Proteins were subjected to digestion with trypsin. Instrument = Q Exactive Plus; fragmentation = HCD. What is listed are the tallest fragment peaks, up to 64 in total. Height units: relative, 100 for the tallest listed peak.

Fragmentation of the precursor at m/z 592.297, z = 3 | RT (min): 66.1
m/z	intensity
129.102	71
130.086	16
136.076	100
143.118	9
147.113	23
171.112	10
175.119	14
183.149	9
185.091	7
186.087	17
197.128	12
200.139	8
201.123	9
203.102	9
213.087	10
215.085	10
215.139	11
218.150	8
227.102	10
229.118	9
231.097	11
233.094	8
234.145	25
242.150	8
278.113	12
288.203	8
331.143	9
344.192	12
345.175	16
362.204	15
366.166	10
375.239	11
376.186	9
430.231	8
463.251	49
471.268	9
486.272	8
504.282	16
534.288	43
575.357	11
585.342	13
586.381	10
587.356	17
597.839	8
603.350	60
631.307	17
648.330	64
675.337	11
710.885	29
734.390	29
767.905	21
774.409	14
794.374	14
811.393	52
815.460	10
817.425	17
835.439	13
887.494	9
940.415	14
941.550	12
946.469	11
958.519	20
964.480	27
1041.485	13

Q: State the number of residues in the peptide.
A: Peptide length = 15 residues.

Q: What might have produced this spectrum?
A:
1. KFVEVMTEYNATQSK - 99%

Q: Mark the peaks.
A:
imm. Y: 136.08
y1-H2O: 129.10
y6: 648.33
b5: 603.35
y7: 811.39
y4: 463.25
y5: 534.29
b6: 734.39
b8: 964.48
y2: 234.15
y1: 147.11
internal NA: 186.09
y6-NH3: 631.31
b7-H2O: 817.43
y3-NH3: 345.18
y1-NH3: 130.09
b4: 504.28
y3: 362.20
y7-NH3: 794.37
b5-H2O: 585.34
y9: 1041.49
b7: 835.44
internal YN: 278.11
y3-H2O: 344.19
a5: 575.36
b8-H2O: 946.47
internal TE: 231.10
b3: 375.24
internal MT-H2O: 215.09
internal TE-H2O: 213.09
internal VE: 229.12
internal TE-CO: 203.10
internal VE-CO: 201.12
internal FVE: 376.19
internal MT: 233.09
b4-H2O: 486.27

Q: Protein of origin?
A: Syntaxin-1B (Stx1b, P61264), residues 125 to 139.

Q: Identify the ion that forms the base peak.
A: The identity of the m/z 136.076 peak is imm. Y: the immonium ion of tyrosine.

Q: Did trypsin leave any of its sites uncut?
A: 1 (after K1).